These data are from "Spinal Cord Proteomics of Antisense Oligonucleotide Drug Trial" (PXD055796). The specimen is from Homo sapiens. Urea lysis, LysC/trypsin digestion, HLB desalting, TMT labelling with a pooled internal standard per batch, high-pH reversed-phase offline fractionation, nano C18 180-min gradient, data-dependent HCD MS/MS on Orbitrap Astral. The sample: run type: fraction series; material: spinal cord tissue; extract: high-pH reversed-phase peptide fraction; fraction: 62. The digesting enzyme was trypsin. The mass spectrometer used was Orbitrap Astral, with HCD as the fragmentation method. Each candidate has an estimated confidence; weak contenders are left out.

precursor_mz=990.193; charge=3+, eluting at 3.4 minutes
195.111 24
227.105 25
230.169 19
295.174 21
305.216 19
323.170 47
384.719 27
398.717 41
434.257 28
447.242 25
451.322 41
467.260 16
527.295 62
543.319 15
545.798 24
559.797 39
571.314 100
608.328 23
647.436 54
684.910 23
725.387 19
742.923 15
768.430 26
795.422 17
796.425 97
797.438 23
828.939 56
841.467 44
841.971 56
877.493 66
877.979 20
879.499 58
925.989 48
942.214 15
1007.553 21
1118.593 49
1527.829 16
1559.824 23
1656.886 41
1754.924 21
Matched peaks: y5 = 527.295 | y9 = 879.499 | y10 = 1007.553 | y15 = 1559.824 | y16 = 1656.886 | y16^2+ = 828.939 | y18^2+ = 925.989 | b1 = 434.257 | b2 = 571.314 | b4 = 725.387 | b5 = 796.425 | b5^2+ = 398.717 | b6^2+ = 447.242 | b8 = 1118.593 | b8^2+ = 559.797 | b9^2+ = 608.328 | a2 = 543.319 | a5 = 768.430 | int(PP) = 195.111 | int(PPQ) = 323.170
First choice: (+304.21)-EHPGAPPQPPPPQQQAQPALAPPSAR
P(correct): 0.90
Modifications: a TMTpro tag on the N-terminus
Chemical formula: C126[13C]7H207N37[15N]2O38
Monoisotopic mass: 2967.5640 Da
Explained intensity: 60%
Bond coverage: 12 of 25
Observed mass: 2967.557 Da
Cleavage: one end was not made by the enzyme